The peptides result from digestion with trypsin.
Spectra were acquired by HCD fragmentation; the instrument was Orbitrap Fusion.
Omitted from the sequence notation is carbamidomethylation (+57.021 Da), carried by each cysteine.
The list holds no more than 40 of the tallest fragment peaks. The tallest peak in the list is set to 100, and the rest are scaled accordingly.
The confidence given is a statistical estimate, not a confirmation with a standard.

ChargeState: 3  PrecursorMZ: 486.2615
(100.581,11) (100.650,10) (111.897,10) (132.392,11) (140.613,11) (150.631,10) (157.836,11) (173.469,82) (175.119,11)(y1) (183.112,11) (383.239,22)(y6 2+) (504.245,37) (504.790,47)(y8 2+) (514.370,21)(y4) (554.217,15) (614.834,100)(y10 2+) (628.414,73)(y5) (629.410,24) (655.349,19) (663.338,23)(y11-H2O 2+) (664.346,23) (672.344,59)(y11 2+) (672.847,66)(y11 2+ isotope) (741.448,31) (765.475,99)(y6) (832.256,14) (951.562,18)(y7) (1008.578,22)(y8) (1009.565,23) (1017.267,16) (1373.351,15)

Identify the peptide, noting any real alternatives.
LDGYGWHNLILR (prob. 99%)